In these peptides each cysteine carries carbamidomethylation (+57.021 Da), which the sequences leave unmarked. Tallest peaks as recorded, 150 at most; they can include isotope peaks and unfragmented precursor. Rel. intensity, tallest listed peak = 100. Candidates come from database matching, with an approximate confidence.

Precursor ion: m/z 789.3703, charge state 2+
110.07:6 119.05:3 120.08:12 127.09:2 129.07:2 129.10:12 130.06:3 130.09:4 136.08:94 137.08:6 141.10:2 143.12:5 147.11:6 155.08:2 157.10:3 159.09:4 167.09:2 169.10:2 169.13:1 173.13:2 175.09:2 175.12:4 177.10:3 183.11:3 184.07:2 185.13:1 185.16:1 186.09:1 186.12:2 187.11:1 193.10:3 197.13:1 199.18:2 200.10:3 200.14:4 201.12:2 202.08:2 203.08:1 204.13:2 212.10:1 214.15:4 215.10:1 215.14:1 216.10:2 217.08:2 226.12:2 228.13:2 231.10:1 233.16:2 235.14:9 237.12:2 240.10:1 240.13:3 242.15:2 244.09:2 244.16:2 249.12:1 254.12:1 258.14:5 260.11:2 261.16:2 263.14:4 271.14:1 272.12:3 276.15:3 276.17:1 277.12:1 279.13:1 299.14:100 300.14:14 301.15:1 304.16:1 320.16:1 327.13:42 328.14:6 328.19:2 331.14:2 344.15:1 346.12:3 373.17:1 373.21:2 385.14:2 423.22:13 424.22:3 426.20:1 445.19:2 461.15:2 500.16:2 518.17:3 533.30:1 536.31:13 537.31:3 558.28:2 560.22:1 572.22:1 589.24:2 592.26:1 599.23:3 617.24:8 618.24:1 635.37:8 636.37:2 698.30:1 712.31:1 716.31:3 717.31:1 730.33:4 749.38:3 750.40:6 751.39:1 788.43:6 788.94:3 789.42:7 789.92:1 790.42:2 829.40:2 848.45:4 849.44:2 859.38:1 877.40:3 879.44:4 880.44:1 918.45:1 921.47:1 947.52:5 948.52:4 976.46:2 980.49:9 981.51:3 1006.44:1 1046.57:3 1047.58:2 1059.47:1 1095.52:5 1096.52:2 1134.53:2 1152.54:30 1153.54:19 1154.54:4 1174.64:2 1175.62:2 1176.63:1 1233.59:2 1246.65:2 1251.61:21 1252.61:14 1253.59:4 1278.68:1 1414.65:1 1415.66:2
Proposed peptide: YYVGDTEDVLFEK
How sure: 0.99
Alternatives: nothing close
Monoisotopic mass: 1576.7297 Da | Mass error: -2.3 ppm | Matched intensity: 69% | Cleavages seen: 10 of 12 | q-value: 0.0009 | Measured neutral mass: 1576.726 Da
Explained peaks: 147.11 = y1 | 423.22 = y3 | 536.31 = y4 | 635.37 = y5 | 750.40 = y6 | 879.44 = y7 | 980.49 = y8 | 1095.52 = y9 | 1152.54 = y10 | 1251.61 = y11 | 327.13 = b2 | 426.20 = b3 | 129.10 = y1-H2O | 130.09 = y1-NH3 | 258.14 = y2-H2O | 1134.53 = y10-H2O | 1233.59 = y11-H2O | 299.14 = a2 | 157.10 = internal-VG | 187.11 = internal-DV-CO | 215.10 = internal-DV | 217.08 = internal-DT | 231.10 = internal-TE | 233.16 = internal-LF-CO | 235.14 = internal-YV-CO | 249.12 = internal-FE-CO | 261.16 = internal-LF | 263.14 = internal-YV | 272.12 = internal-VGD | 277.12 = internal-FE | 320.16 = internal-YVG | 328.19 = internal-DVL | 344.15 = internal-EDV | 346.12 = internal-DTE | 373.17 = internal-VGDT | 445.19 = internal-TEDV | 461.15 = internal-DTED | 120.08 = imm. F | 136.08 = imm. Y | 137.08 = imm. Y isotope | 300.14 = a2 isotope | 301.15 = a2 2nd isotope | 328.14 = b2 isotope | 424.22 = y3 isotope | 537.31 = y4 isotope | 636.37 = y5 isotope | 1096.52 = y9 isotope | 1153.54 = y10 isotope | 1154.54 = y10 2nd isotope | 1252.61 = y11 isotope

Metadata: The sample: material: liver. Peptides were produced with trypsin as the protease. Fragmentation by HCD.